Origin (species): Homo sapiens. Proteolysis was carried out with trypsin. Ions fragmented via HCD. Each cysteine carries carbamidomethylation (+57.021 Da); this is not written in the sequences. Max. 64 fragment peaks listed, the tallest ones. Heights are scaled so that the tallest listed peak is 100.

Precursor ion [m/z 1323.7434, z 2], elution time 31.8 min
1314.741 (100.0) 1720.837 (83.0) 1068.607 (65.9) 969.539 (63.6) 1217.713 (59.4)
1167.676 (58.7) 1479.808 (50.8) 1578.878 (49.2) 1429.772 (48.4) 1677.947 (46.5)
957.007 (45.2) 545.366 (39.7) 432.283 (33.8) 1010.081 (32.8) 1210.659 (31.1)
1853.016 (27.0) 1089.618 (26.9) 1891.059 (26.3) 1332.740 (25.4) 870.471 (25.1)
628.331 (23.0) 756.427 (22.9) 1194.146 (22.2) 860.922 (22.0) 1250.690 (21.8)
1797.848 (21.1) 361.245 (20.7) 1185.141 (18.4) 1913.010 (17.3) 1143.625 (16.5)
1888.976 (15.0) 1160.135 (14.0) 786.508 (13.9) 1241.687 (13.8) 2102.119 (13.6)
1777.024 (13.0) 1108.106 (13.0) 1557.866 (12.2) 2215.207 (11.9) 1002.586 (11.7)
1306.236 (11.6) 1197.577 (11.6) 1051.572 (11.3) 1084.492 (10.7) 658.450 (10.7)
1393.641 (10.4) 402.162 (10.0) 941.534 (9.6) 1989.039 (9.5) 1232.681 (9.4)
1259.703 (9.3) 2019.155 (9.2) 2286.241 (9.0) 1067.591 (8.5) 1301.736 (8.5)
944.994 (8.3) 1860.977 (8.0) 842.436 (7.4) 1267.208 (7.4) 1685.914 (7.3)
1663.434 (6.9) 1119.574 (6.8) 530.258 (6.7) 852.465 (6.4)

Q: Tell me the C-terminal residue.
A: K = lysine.

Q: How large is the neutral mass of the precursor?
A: 2645.472 Da [(m/z − 1.00728) × 2].

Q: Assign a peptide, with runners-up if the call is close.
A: ILTGGADKNVVVFDKSSEQILATLK (confident)

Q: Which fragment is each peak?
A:
- y3, 361.245
- y4, 432.283
- y5, 545.366
- b7, 628.331
- y6, 658.450
- b8, 756.427
- y7, 786.508
- b9-H2O, 852.465
- b9, 870.471
- b10, 969.539
- y9, 1002.586
- y18++, 1010.081
- b20++, 1051.572
- y19++, 1067.591
- b11, 1068.607
- y10, 1089.618
- b21++, 1108.106
- b22++, 1143.625
- y22++, 1160.135
- b12, 1167.676
- b23-H2O++, 1185.141
- b23++, 1194.146
- y23++, 1210.659
- y11, 1217.713
- b24-H2O++, 1241.687
- b24++, 1250.690
- y24++, 1267.208
- b13, 1314.741
- y12, 1332.740
- b14, 1429.772
- y13, 1479.808
- b15, 1557.866
- y14, 1578.878
- y15, 1677.947
- y16, 1777.024
- b18, 1860.977
- y17, 1891.059
- b19, 1989.039
- y18, 2019.155
- b20, 2102.119
- b21, 2215.207
- b22, 2286.241

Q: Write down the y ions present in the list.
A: y3, y4, y5, y6, y7, y9, y10, y11, y12, y13, y14, y15, y16, y17, y18, y19, y22, y23 and y24.

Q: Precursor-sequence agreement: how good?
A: We calculate m/z 1323.7393, so the error is +3.1 ppm.